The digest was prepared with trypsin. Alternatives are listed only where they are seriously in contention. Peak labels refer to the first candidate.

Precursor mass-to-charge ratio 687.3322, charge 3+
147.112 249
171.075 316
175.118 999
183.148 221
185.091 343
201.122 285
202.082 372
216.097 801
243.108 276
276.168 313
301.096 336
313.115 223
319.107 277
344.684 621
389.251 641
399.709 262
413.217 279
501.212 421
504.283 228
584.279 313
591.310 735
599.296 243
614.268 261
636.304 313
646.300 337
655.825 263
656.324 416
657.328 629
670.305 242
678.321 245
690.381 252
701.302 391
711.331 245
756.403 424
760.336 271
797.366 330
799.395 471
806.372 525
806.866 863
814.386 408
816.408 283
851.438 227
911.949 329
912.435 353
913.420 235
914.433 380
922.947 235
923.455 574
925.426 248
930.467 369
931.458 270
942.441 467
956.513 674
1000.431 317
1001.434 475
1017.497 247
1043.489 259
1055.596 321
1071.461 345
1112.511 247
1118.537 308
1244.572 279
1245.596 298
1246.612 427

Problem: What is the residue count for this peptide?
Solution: It has 18 residues.

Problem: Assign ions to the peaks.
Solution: {"y1": 175.118, "y2": 276.168, "y3": 389.251, "y4": 504.283, "y5": 591.310, "y6(2+)": 344.684, "y8": 930.467, "y9": 1017.497, "y10": 1118.537, "y11": 1246.612, "y16(2+)": 922.947, "b2": 216.097, "b6": 701.302, "b7": 814.386, "b8": 942.441, "b9": 1043.489, "b11": 1244.572, "y7-17": 799.395, "y7-18(2+)": 399.709, "y16-17(2+)": 914.433, "b3-17": 313.115, "b7-17": 797.366, "b8-17": 925.426, "b10-18": 1112.511, "b11-17(2+)": 614.268, "internal PS": 185.091, "internal NS": 202.082, "internal NQ": 243.108}

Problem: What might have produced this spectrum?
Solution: TNNSFHIQTSNQPSDITR
Est. probability: 0.99

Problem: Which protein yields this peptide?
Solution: Transcriptional regulator of RNA polII, SAGA, subunit (A0MFB4), residues 319 to 336 (other genes whose proteins hold it: 2).